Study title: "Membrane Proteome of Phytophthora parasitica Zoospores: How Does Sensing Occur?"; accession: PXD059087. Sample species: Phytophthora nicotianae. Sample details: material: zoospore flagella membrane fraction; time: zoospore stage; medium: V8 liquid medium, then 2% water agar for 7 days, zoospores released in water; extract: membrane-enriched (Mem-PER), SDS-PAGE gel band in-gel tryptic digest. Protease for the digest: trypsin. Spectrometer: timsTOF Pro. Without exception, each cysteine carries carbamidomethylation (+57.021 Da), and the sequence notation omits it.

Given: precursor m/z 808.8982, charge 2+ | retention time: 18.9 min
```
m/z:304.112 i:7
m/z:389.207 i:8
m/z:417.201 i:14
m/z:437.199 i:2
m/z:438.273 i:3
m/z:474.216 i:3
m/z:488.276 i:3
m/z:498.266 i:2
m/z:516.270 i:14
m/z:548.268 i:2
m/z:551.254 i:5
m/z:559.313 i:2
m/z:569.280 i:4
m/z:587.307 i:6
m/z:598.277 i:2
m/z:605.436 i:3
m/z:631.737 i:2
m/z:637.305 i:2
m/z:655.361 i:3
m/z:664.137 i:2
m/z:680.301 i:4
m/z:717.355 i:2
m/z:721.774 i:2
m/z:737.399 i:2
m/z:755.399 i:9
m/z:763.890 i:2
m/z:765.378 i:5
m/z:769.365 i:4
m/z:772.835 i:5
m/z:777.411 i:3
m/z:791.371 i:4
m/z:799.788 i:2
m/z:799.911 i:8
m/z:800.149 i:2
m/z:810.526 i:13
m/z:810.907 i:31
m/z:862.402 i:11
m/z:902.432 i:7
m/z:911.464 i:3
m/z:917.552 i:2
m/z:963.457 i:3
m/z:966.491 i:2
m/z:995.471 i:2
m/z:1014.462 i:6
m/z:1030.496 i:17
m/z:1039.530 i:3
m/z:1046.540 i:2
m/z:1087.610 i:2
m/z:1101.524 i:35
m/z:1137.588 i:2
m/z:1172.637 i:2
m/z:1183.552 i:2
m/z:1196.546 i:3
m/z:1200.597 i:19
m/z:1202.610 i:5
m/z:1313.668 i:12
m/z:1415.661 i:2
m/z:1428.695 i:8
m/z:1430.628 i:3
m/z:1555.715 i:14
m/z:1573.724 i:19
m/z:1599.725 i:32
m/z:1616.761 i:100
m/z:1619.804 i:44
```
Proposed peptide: STDIVAQM(+15.99)TSYTVGK
P(correct): 0.99
Monoisotopic mass: 1615.7763 Da
Share of listed intensity explained: 34%
Bond coverage: 9 of 14
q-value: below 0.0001
Measured neutral mass: 1615.782 Da
Residues the ladder does not order: S10-K15
Assigned peaks:
| m/z | ion |
|---|---|
| 755.399 | y7 |
| 902.432 | y8 |
| 1030.496 | y9 |
| 1101.524 | y10 |
| 1200.597 | y11 |
| 1313.668 | y12 |
| 1428.695 | y13 |
| 765.378 | y14++ |
| 304.112 | b3 |
| 417.201 | b4 |
| 516.270 | b5 |
| 587.307 | b6 |
| 862.402 | b8 |
| 963.457 | b9 |
| 966.491 | y9-CH4SO |
| 1183.552 | y11-NH3 |
| 389.207 | a4 |
| 488.276 | a5 |
| 559.313 | a6 |